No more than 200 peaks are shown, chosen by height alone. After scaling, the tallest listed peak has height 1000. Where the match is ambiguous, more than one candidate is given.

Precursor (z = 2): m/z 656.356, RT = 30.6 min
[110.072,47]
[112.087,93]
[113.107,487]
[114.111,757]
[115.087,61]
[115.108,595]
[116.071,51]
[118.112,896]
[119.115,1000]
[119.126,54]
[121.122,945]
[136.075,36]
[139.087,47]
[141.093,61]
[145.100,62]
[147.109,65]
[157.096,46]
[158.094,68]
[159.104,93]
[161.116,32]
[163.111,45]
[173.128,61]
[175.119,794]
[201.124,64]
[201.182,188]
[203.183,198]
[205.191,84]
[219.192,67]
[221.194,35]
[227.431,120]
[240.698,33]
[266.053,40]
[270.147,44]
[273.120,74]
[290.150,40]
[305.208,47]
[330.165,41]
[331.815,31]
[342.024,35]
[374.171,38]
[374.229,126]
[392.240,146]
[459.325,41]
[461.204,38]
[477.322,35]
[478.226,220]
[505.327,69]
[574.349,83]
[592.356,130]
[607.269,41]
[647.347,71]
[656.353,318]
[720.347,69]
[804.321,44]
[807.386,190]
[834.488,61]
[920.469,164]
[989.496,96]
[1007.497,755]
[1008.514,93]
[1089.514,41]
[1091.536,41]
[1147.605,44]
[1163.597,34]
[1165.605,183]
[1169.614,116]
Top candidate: (itraq8)-SLSLESTDR
Probability correct: 99%
Mods: an iTRAQ 8-plex tag on the N-terminus
Elemental formula: C47[13C]7H94N15[15N]O21
Cleavages seen: 7 of 8
Assigned peaks:
reporter	119.115
reporter	121.122
reporter	118.112
y1+	175.119
reporter	114.111
reporter	115.108
reporter	113.107
p++	656.353
y4+	478.226
y7+	807.386
y8+	920.469
b1+	392.240
b3+	592.356
R-NH3 immonium	112.087
b3-H2O+	574.349
y2-NH3+	273.120
p-H2O++	647.347
b2+	505.327
y6+	720.347
y1-NH3+	158.094
internal LS	201.124
b5+	834.488
internal LS-CO	173.128
internal SLE	330.165
y5+	607.269
y2+	290.150
y3-NH3+	374.171
y4-NH3+	461.204

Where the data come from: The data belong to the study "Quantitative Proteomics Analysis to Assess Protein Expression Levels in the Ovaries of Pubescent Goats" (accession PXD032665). Sample organism: Capra hircus. Protein digestion was performed with trypsin. Acquisition instrument: Q Exactive HF.